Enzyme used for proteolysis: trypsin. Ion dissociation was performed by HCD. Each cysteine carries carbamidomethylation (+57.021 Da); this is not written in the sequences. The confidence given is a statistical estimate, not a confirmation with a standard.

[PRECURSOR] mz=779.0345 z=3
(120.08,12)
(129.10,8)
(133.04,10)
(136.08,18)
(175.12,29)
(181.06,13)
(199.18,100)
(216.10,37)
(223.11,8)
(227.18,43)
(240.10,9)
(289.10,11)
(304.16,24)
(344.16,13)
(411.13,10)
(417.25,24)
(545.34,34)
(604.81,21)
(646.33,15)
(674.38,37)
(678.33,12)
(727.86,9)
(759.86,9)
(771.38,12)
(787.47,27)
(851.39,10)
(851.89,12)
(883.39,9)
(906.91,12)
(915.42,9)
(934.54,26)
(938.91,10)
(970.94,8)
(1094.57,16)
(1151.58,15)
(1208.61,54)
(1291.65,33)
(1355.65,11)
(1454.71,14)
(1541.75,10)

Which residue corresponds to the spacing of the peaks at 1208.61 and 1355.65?
Taking the difference yields 147.04, in agreement with methionine (M) with oxidation, residue mass 147.04.

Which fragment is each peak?
a2 (199.18); y10 (1208.61); b2 (227.18); int. SQ (216.10); y5 (674.38); y4 (545.34); y11-CH4SO (1291.65); y1 (175.12); y6 (787.47); y7 (934.54); y3 (417.25); y2 (304.16); y10++ (604.81); Imm-Y (136.08); y8 (1094.57); y9 (1151.58); y11-CH4SO++ (646.33); y12-CH4SO (1454.71); int. SQQ (344.16); y11++ (678.33); Imm-F (120.08); y14-CH4SO++ M+1 (851.89); int. QC (289.10); y11 (1355.65); Imm-C(cam) (133.04); y15-NH3++ (938.91); y14-CH4SO++ (851.39); y13-CH4SO (1541.75); int. CSY (411.13); y14++ (883.39); y12-CH4SO++ (727.86); y12++ (759.86)

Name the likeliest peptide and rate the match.
LLSQQCSYM(ox)GGCFLEKIER, almost certain

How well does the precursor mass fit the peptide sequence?
Referenced to the computed m/z of 779.0342, the error is +0.4 ppm.

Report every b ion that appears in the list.
b2.

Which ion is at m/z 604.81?
What appears at m/z 604.81 is y10++, namely the last 10 residues (GGCFLEKIER), charge 2+.

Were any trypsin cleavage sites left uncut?
The count is 1, after K16.